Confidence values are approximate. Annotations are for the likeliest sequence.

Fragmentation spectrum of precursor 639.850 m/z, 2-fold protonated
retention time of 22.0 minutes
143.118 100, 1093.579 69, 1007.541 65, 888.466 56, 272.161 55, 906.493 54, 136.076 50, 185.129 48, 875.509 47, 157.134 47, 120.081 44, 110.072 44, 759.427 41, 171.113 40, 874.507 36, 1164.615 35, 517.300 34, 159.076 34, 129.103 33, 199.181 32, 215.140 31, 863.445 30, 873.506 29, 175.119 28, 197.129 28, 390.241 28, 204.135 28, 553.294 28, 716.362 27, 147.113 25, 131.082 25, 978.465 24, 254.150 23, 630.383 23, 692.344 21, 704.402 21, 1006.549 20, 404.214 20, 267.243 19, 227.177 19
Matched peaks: {"147.113": "y1 +K", "404.214": "y3 +QE", "517.300": "y4 +I", "630.383": "y5 +I", "759.427": "y6 +E", "906.493": "y7 +F", "1007.541": "y8 +T", "159.076": "b2 +SA", "272.161": "b3 +L", "129.103": "y1-H2O", "254.150": "b3-H2O", "131.082": "a2", "120.081": "immonium F"}
Top candidate: SALTFEIIQEK
How sure: 99%
Modifications: none | Molecular formula: C58H95N13O19 | Monoisotopic mass: 1277.6867 Da | Bonds covered: 8 of 10 | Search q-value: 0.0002 | Protein: Cyclic GMP-AMP synthase (dncV, Q9KVG7) | Protein's organism: Vibrio cholerae | Precursor neutral mass: 1277.685 Da | Residues the ladder does not order: S1-A2, Q9-E10

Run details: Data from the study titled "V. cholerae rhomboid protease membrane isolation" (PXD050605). Biological source: Vibrio cholerae O1 biovar El Tor str. N16961. Sample details: strain: N16961; material: membrane fraction; fraction: gel band 10. The protease here was trypsin. Note that the instrument was Orbitrap Fusion Lumos.